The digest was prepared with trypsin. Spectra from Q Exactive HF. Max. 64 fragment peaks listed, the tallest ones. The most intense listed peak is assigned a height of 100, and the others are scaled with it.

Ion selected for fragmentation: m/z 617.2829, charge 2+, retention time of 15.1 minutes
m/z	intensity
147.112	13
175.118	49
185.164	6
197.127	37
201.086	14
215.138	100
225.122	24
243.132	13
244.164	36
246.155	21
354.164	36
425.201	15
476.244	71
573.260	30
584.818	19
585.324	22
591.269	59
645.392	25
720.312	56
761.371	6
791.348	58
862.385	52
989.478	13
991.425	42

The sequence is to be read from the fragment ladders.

The precursor at m/z 617.2829 with charge 2+ has a neutral mass of 1232.551 Da.

Take water plus a proton (19.018) as the start and read the y series from the C-terminus:
y1 175.118: +156.100 = R
y2 246.155: +71.037 = A
y4 476.244: +230.089 = a gap consistent with E + T, or M + V
y5 591.269: +115.025 = D
y6 720.312: +129.043 = E
y7 791.348: +71.036 = A
y8 862.385: +71.037 = A
y9 991.425: +129.040 = E
What remains between the final y ion and the whole peptide (MH+)? 242.13 = a gap consistent with E + L/I, or K + N

Putting the steps together: <gap 242.13>EAAED<gap 230.089>AR. This is not a full sequence.

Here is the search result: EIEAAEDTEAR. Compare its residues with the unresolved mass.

242.13: EI, 242.127 by calculation
230.089: TE, 230.090 by calculation
Calculated mass 1232.552 Da; observed 1232.551 Da.

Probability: 99%
Marked peaks:
175.118  y1
201.086  internal EA
215.138  a2
225.122  b2-H2O
243.132  b2
246.155  y2
354.164  b3-H2O
425.201  b4-H2O
476.244  y4
573.260  y5-H2O
591.269  y5
720.312  y6
791.348  y7
862.385  y8
991.425  y9